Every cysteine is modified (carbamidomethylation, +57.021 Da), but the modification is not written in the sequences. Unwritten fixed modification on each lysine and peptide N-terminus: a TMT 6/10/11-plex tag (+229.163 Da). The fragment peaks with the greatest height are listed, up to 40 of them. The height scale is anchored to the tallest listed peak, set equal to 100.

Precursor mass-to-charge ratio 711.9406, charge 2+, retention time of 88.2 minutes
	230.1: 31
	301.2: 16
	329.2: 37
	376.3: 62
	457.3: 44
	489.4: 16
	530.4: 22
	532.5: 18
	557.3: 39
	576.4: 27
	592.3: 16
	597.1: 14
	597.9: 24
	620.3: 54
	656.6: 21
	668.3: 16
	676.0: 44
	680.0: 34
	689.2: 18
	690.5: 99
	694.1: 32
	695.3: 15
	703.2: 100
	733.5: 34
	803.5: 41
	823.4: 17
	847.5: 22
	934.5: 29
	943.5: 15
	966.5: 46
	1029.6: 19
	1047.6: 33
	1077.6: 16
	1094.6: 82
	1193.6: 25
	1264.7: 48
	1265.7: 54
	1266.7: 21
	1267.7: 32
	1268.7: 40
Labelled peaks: 301.2: a1+; 329.2: b1+; 376.3: y1+; 457.3: b2+; 489.4: y2+; 576.4: y3+; 592.3: a3+; 620.3: b3+; 690.5: y4+; 703.2: prec-H2O++; 733.5: b4+; 803.5: y5+; 847.5: b5+; 934.5: b6+; 966.5: y6+; 1029.6: b7-H2O+; 1047.6: b7+; 1077.6: y7-NH3+; 1094.6: y7+
ID: VQYINSIK
Est. probability: 99%
Monoisotopic mass: 1421.8648 Da; Precursor mass error: +1.3 ppm; Bonds covered: 7 of 7; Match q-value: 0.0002; Observed mass: 1421.867 Da

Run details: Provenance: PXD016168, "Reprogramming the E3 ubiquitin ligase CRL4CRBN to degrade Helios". Derived from Homo sapiens. enzyme=trypsin. Spectra from Orbitrap Fusion Lumos, fragmentation method CID. The fragment scans are low resolution (about ±0.5 m/z).